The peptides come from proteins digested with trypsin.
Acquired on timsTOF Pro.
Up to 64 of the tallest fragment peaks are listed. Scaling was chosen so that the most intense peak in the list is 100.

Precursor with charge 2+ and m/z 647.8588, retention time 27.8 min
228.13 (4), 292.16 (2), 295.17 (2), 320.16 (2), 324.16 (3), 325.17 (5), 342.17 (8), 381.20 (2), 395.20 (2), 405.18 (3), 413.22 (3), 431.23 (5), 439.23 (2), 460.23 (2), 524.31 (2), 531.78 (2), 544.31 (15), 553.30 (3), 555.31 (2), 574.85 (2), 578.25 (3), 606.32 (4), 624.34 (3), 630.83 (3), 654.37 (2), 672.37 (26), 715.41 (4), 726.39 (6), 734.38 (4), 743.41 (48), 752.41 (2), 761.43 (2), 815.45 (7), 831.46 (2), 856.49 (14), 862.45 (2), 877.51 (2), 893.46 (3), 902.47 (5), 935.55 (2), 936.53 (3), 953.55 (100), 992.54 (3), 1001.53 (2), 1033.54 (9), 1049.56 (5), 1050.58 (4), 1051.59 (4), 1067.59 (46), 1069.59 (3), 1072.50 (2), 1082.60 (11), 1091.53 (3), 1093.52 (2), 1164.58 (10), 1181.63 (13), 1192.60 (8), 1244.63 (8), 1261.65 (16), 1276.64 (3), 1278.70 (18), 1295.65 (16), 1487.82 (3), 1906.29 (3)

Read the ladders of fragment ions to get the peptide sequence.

The precursor ion (m/z 647.8588, charge 2+) has a neutral mass of 1293.703 Da.

The y series goes from the C-terminus, and its starting value is water plus a proton (19.018):
y(n) 431.23: +412.21 = a stretch of undetermined residues
y(n) 544.31: +113.08 = L/I
y(n) 672.37: +128.06 = Q
y(n) 743.41: +71.04 = A
y(n) 856.49: +113.08 = L/I
y(n) 953.55: +97.06 = P
y(n) 1067.59: +114.04 = N
y(n) 1181.63: +114.04 = N
What remains between the final y ion and the whole peptide (MH+)? 113.08 = L/I

b series, N-terminal end first, starting from the mass of a proton (1.007):
b2 228.13: +227.12 = a gap, perhaps A + R, or L/I + N, or Q + V
b3 342.17: +114.04 = N
b4 439.23: +97.06 = P
b(n) 992.54: +553.31 = a stretch of undetermined residues
MH+ less water exceeds the last b ion by 284.16, corresponding to a gap, perhaps Q + R

The complement of y 431.23 lies 128.05 from b 992.54: Q

Combined: LNNPLAQLQ[284.16 Da]. These steps give only the mass of each gap. Mass does not tell L from I, so L stands for either.

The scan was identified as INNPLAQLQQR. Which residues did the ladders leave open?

The gap of 284.16 is QR, calculated 284.160.
Calculated mass 1293.715 Da; observed 1293.703 Da.

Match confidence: 99%
Assigned peaks:
m/z 228.13: b2
m/z 324.16: b3-18
m/z 342.17: b3
m/z 413.22: y3-18
m/z 431.23: y3
m/z 439.23: b4
m/z 544.31: y4
m/z 606.32: b6-17
m/z 672.37: y5
m/z 726.39: y6-17
m/z 734.38: b7-17
m/z 743.41: y6
m/z 856.49: y7
m/z 936.53: y8-17
m/z 953.55: y8
m/z 992.54: b9
m/z 1067.59: y9
m/z 1181.63: y10